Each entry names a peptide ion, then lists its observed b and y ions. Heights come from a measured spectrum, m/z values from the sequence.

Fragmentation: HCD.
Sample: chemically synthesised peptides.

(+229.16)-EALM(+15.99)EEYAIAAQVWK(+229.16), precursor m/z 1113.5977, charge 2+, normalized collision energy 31
359.2128 41 b1
376.2757 71 y1
430.2499 30 b2
543.3340 52 b3
562.3550 100 y2
661.4235 43 y3
690.3694 18 b4
789.4821 34 y4
819.4120 15 b5
860.5192 43 y5
931.5563 88 y6
948.4546 28 b6
1044.6404 37 y7
1111.5179 19 b7
1115.6775 42 y8
1182.5551 37 b8
1278.7407 39 y9
1295.6390 35 b9
1366.6761 20 b10
1407.7833 16 y10
1437.7133 17 b11
1536.8259 15 y11
1565.7719 19 b12
1664.8403 20 b13

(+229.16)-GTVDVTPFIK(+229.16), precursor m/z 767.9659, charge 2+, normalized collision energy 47
287.1917 21 b1
376.2757 39 y1
388.2393 35 b2
487.3078 12 b3
489.3598 14 y2
602.3347 100 b4
636.4282 4 y3
701.4031 13 b5
733.4810 15 y4
802.4508 6 b6
834.5287 2 y5

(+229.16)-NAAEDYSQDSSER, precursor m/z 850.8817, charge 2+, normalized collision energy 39
175.1190 47 y1
304.1616 6 y2
344.2131 49 b1
391.1936 6 y3
415.2502 32 b2
478.2256 100 y4
486.2874 25 b3
593.2526 5 y5
615.3300 17 b4
730.3569 71 b5
808.3431 8 y7
893.4202 15 b6
971.4065 50 y8
980.4523 9 b7
1086.4335 12 y9
1215.4761 9 y10
1223.5377 19 b9
1286.5132 11 y11
1357.5503 12 y12
1526.6444 8 b12

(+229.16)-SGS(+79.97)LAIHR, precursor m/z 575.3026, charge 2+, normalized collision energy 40
175.1190 100 y1
312.1779 27 y2
317.2022 8 b1
374.2237 8 b2
425.2619 14 y3
496.2990 28 y4
609.3831 16 y5
725.3433 8 b5
838.4273 4 b6

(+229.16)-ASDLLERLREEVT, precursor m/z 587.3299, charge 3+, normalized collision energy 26
120.0655 9 y1
219.1339 3 y2
301.2073 2 b1
388.2393 1 b2
451.7563 14 y7(2+)
503.2663 74 b3
507.7927 4 b7(2+)
616.3503 9 b4
629.3617 100 y10(2+)
642.3853 2 b9(2+)
729.4344 4 b5
746.4043 2 y6
858.4770 4 b6

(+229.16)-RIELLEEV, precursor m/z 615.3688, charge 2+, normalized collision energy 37
118.0863 16 y1
247.1288 4 y2
371.2447 23 b4(2+)
386.2713 8 b1
427.7867 39 b5(2+)
492.3080 100 b6(2+)
499.3554 2 b2
556.8293 72 b7(2+)
628.3979 18 b3
741.4821 20 b4
854.5661 17 b5
983.6087 20 b6
1112.6512 7 b7

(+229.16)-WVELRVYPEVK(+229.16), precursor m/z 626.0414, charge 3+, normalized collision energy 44
351.2234 21 y4(2+)
376.2757 100 y1
416.2495 80 b1
432.7551 2 y5(2+)
457.2765 48 b5(2+)
475.3441 74 y2
482.2893 2 y6(2+)
506.8107 6 b6(2+)
515.3179 59 b2
560.3398 3 y7(2+)
588.3423 8 b7(2+)
604.3867 28 y3
616.8818 44 y8(2+)
636.8687 3 b8(2+)
644.3605 90 b3
681.4031 4 y9(2+)
701.4395 95 y4
730.9374 10 y10(2+)
750.9243 3 b10(2+)
757.4446 23 b4
864.5028 20 y5
913.5457 3 b5
963.5712 7 y6
1012.6141 1 b6
1175.6775 1 b7
1401.7728 2 b9

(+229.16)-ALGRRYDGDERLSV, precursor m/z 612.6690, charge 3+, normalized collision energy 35
118.0863 3 y1
205.1183 10 y2
301.2073 6 b1
314.2106 7 b4(2+)
392.2612 11 b5(2+)
414.2914 5 b2
471.3128 3 b3
473.7928 7 b6(2+)
531.3063 84 b7(2+)
559.8170 6 b8(2+)
605.2966 13 y10(2+)
617.3305 100 b9(2+)
627.4139 5 b4
681.8518 8 b10(2+)
768.3999 3 y13(2+)
775.3945 37 y7
890.4214 7 y8
1053.4847 7 y9

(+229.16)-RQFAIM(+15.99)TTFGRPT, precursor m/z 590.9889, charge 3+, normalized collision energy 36
120.0655 8 y1
193.6393 5 b1(2+)
217.1183 77 y2
257.6686 17 b2(2+)
331.2028 17 b3(2+)
339.6821 4 y6(2+)
366.7213 74 b4(2+)
386.2713 23 b1
423.2634 78 b5(2+)
430.2408 31 y4
496.7811 32 b6(2+)
514.3299 10 b2
547.3049 12 b7(2+)
577.3093 73 y5
597.8287 20 b8(2+)
661.3983 7 b3
671.3630 8 b9(2+)
678.3569 100 y6
699.8737 8 b10(2+)
732.4354 41 b4
779.4046 77 y7
845.5195 13 b5
926.4400 8 y8

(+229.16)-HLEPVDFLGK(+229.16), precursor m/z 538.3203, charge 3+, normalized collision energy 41
184.1182 2 b1(2+)
240.6602 3 b2(2+)
305.1815 10 b3(2+)
353.7079 34 b4(2+)
367.2291 60 b1
376.2757 12 y1
433.2972 100 y2
460.7556 6 b6(2+)
480.3132 31 b2
546.3813 28 y3
609.3558 68 b3
693.4497 10 y4
706.4086 2 b4
805.4769 2 b5
808.4766 10 y5
920.5039 17 b6

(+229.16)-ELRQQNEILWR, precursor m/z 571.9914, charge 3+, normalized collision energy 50
175.1190 100 y1
314.7026 13 b3(2+)
359.2128 85 b1
361.1983 25 y2
378.7319 5 b4(2+)
442.7612 11 b5(2+)
472.2969 35 b2
474.2823 24 y3
499.7827 26 b6(2+)
564.3040 25 b7(2+)
587.3664 17 y4
620.8460 2 b8(2+)
628.3979 13 b3
678.3807 1 y10(2+)
716.4090 6 y5
756.4565 4 b4
830.4519 6 y6
884.5151 2 b5
958.5105 3 y7
998.5580 3 b6
1086.5691 4 y8
1127.6007 5 b7

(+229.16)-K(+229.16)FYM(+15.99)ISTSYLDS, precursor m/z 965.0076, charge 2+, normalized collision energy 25
106.0499 1 y1
221.0768 7 y2
334.1609 6 y3
497.2242 5 y4
584.2562 2 y5
587.4281 17 b1
622.8593 36 b6(2+)
673.3831 47 b7(2+)
716.8992 98 b8(2+)
734.4965 8 b2
772.3359 2 y7
798.4308 74 b9(2+)
854.9728 52 b10(2+)
897.5599 11 b3
912.4863 100 b11(2+)

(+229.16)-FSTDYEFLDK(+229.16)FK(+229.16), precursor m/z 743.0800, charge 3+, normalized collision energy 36
376.2757 28 y1
377.2386 23 b1
440.8047 100 y3(2+)
464.2707 12 b2
498.3181 11 y4(2+)
523.3442 24 y2
554.8602 9 y5(2+)
565.3184 5 b3
628.3943 23 y6(2+)
680.3453 60 b4
692.9156 7 y7(2+)
774.4473 42 y8(2+)
831.9608 7 y9(2+)
843.4086 15 b5
852.9479 11 b10(2+)
880.6021 12 y3
882.4846 10 y10(2+)
926.0007 27 y11(2+)
926.4821 30 b11(2+)
972.4512 31 b6
995.6290 16 y4
1108.7130 9 y5
1119.5197 17 b7
1232.6036 8 b8
1255.7815 8 y6
1347.6306 39 b9
1384.8241 4 y7